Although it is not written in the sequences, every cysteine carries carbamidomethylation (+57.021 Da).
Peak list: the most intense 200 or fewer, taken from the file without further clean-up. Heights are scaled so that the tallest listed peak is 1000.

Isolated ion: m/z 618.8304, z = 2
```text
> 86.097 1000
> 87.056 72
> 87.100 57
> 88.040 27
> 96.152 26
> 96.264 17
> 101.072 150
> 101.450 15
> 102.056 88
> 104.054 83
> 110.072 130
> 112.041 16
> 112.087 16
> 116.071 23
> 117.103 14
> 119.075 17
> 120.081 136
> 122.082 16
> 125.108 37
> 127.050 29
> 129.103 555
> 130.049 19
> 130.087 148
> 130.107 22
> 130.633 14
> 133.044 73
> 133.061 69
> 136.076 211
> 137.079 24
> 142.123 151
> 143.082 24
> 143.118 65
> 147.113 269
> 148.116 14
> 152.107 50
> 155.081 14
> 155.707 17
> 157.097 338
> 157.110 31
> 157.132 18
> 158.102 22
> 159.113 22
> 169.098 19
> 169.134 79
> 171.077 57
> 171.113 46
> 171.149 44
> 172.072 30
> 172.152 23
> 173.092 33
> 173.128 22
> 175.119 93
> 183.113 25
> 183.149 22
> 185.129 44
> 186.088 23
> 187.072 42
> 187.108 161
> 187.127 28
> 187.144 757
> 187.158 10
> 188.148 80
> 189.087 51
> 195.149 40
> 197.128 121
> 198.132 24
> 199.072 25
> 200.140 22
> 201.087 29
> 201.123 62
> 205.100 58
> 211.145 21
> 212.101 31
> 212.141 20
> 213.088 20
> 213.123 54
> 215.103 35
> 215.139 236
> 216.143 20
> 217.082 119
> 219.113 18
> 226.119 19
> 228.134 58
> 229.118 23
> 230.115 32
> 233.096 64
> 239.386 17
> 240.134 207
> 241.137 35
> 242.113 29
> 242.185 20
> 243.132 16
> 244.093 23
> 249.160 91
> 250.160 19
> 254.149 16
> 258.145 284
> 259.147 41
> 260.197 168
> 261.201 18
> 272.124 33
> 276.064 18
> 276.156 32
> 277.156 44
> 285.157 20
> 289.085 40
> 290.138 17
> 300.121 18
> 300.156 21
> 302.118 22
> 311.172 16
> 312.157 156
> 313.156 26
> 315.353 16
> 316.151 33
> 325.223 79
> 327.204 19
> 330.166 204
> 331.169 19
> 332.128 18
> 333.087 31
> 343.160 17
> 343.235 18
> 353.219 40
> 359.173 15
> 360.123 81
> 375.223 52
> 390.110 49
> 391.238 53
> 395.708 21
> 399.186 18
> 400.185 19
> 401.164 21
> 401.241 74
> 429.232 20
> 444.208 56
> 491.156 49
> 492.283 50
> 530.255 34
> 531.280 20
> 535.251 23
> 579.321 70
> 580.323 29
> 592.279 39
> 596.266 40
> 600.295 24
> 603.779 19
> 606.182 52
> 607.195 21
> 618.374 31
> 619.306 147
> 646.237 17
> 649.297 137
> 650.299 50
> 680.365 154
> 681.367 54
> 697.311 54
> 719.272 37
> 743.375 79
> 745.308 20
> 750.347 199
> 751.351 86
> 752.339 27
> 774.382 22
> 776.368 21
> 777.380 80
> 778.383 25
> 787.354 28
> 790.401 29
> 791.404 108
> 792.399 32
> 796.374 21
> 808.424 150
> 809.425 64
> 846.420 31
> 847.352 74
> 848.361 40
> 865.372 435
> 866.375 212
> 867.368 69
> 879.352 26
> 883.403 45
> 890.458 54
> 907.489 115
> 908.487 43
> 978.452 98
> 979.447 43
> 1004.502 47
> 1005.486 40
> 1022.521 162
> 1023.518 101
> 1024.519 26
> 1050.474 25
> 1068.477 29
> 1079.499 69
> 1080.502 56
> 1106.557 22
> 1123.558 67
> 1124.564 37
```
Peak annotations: y1 +K = 147.113, y2 +I = 260.197, y3 +M = 391.238, y4 +T = 492.283, y5 +S = 579.321, y6 +T = 680.365, y7 +Q = 808.424, y8 +V = 907.489, y9 +D = 1022.521, y10 +T = 1123.558, b2 +LT = 215.139, b3 +D = 330.166, b4 +V = 429.232, b8 = 846.420, y1-H2O = 129.103, y1-NH3 = 130.087, y2-H2O = 242.185, y7-NH3 = 791.404, y7-H2O++ = 395.708, y8-NH3 = 890.458, y9-H2O = 1004.502, y9-NH3 = 1005.486, b2-H2O = 197.128, b3-H2O = 312.157, a2 = 187.144, a4 = 401.241, internal TS-H2O = 171.077, internal DV-CO = 187.108, internal TS = 189.087, internal TD-H2O = 199.072, internal VQ-CO = 200.140, internal TM-CO = 205.100, internal QT-H2O = 212.101, internal DV = 215.103, internal TD = 217.082, internal VQ = 228.134, internal QT = 230.115, internal TM = 233.096, internal TDV = 316.151, internal DVQ = 343.160, internal TDVQ = 444.208, imm. L/I = 86.097, imm. D = 88.040, imm. Q = 101.072, imm. M = 104.054, imm. L/I isotope = 87.100, y1-H2O isotope = 130.107, y1 isotope = 148.116, a2 isotope = 188.148, b2-H2O isotope = 198.132, b2 isotope = 216.143, y2 isotope = 261.201, b3 isotope = 331.169, y5 isotope = 580.323, y6 isotope = 681.367, y7 isotope = 809.425, y8 isotope = 908.487, y9 isotope = 1023.518, y9 2nd isotope = 1024.519, y10 isotope = 1124.564
Top hit: LTDVQTSTMIK
Estimated probability: 0.99
PTMs: none; Molecular formula: C52H93N13O19S; Calculated monoisotopic mass: 1235.6431 Da; Precursor mass error: +2.5 ppm; Matched intensity: 48%; Bonds covered: 10 of 10; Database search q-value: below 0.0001; Measured neutral mass: 1235.646 Da; Residues whose order the peaks leave open: none
Likely also present: GVTIDTGGCDLK (2+), giving b2 = 157.097, b3 = 258.145, y3 = 375.223, y4 = 535.251, y5 = 592.279, y6 = 649.297, y7 = 750.347, y8 = 865.372, y9 = 978.452, y10 = 1079.499

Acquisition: Proteolytic enzyme: trypsin. Fragmentation was carried out by HCD.